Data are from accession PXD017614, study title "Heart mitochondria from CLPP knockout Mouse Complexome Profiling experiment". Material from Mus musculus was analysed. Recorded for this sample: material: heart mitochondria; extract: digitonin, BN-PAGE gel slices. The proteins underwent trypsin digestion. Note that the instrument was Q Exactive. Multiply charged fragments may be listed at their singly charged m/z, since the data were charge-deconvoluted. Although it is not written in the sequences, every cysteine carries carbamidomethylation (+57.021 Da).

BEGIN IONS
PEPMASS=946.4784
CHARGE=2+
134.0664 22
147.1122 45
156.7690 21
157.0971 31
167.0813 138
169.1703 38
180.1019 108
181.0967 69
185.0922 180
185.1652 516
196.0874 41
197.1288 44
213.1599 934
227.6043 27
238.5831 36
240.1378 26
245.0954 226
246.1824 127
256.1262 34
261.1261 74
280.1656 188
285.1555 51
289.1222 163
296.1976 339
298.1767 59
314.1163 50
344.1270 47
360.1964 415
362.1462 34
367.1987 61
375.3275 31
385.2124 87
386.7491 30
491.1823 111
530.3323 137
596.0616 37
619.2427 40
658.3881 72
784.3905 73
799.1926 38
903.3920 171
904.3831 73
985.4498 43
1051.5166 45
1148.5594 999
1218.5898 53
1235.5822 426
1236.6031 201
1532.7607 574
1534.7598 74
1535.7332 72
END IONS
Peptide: VLM[+15.9949]PSLSPTM[+31.9898]EQGNIVK
Estimated probability: 90%
Modified residues: oxidation on M3 and dioxidation on M10 | Elemental formula: C80H138N20O28S2 | Monoisotopic mass: 1890.9431 Da | Mass error: -0.4 ppm | Matched intensity: 77% | Cleavages seen: 9 of 16 | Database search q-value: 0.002 | From protein: Pyruvate dehydrogenase protein X component, mitochondrial (Pdhx, Q8BKZ9)
Fragment annotation: {"1148.5594": "y10+", "213.1599": "b2+", "1532.7607": "y14+", "185.1652": "a2+", "1235.5822": "y11+", "360.1964": "b3+", "296.1976": "b3-CH4SO+", "245.0954": "internal-M[+15.9949]P", "280.1656": "internal-PSL-H2O", "185.0922": "internal-PS", "167.0813": "internal-PS-H2O", "530.3323": "y5+", "246.1824": "y2+", "491.1823": "internal-PTM[+31.9898]E", "261.1261": "internal-LM[+15.9949]", "658.3881": "y6+", "298.1767": "internal-PSL", "1218.5898": "y11-NH3+", "285.1555": "internal-GNI", "1051.5166": "y9+", "147.1122": "y1+", "619.2427": "internal-PTM[+31.9898]EQ", "157.0971": "internal-PS-CO"}